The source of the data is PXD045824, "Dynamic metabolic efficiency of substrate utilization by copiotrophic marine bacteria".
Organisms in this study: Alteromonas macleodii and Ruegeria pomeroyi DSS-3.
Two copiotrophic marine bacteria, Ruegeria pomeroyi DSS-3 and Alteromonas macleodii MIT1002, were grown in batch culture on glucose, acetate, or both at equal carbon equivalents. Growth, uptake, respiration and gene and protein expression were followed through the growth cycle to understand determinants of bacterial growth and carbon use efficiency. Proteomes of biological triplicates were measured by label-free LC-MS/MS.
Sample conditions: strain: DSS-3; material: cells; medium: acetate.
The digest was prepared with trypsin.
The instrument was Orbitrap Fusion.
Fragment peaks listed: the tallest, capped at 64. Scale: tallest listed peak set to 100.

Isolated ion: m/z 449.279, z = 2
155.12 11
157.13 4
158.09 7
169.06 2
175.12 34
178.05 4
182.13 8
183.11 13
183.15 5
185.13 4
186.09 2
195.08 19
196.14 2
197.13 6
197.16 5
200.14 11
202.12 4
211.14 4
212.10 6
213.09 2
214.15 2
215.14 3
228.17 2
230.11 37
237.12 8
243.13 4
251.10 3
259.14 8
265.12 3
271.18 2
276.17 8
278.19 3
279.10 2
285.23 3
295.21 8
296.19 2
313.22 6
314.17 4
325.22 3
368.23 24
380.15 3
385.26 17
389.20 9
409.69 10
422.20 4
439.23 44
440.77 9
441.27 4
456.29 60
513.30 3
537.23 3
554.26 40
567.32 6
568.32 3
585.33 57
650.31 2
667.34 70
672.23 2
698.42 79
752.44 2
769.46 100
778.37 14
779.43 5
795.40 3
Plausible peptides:
1. KAIEAPLR: confident
Molecular formula: C40H72N12O11
Theoretical neutral mass: 896.5444 Da
Matched intensity: 57%
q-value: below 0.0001
Species: Ruegeria pomeroyi
Observed mass: 896.543 Da
Fragment assignments: 175.12 [y1+], 385.26 [y3+], 456.29 [y4+], 585.33 [y5+], 698.42 [y6+], 769.46 [y7+], 200.14 [b2+], 313.22 [b3+], 513.30 [b5+], 158.09 [y1-NH3+], 271.18 [y2-NH3+], 368.23 [y3-NH3+], 567.32 [y5-H2O+], 182.13 [b2-H2O+], 183.11 [b2-NH3+], 295.21 [b3-H2O+], 285.23 [a3+], 440.77 [prec-NH3++], 157.13 [internal AI-CO], 183.15 [internal PL-CO], 185.13 [internal AI], 211.14 [internal PL], 215.14 [internal IE-CO], 243.13 [internal IE], 314.17 [internal AIE]
Looks chimeric with: TQIDYTR, charge 2, m/z 448.73; its peaks: 230.11 [b2+], 276.17 [y2+], 439.23 [y3+], 554.26 [y4+], 667.34 [y5+], 795.40 [y6+]